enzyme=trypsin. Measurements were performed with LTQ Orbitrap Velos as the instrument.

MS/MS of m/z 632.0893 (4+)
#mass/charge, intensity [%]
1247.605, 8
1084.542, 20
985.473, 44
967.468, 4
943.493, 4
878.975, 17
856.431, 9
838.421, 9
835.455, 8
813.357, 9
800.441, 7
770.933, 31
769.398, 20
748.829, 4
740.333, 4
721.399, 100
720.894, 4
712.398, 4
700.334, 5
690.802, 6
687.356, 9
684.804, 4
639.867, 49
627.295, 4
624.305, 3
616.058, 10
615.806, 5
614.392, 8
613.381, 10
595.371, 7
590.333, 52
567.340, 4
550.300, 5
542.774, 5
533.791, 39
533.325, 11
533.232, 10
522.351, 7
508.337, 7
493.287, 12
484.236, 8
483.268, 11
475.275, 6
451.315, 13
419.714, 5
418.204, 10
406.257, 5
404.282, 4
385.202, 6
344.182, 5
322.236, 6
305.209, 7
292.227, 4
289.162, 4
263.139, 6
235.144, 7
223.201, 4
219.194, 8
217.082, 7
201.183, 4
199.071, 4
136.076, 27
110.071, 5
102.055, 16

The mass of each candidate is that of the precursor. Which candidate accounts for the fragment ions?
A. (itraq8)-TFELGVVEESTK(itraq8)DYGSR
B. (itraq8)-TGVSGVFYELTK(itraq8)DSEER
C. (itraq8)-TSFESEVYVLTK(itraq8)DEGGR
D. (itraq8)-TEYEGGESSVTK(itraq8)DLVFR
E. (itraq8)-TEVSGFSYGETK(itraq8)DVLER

C fits best.

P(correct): 0.99
Labelled peaks: 721.399 y10++ | 590.333 y8++ | 639.867 y9++ | 985.473 b6+ | 533.791 y7++ | 770.933 y11++ | 136.076 Imm-Y | 769.398 b4+ | 1084.542 b7+ | 878.975 y13++ | 102.055 Imm-E | 493.287 b2+ | 483.268 y6++ | 533.232 y5+ | 418.204 y4+ | 838.421 b5-H2O+ | 856.431 b5+ | 835.455 y12++ | 1247.605 b8+ | 305.209 whole tag | 235.144 int(VY-CO) | 217.082 int(ES) | 263.139 int(VY) | 475.275 b2-H2O+ | 406.257 b1+ | 967.468 b6-H2O+ | 943.493 y14++ | 199.071 int(ES-H2O) | 289.162 y3+ | 712.398 y10-H2O++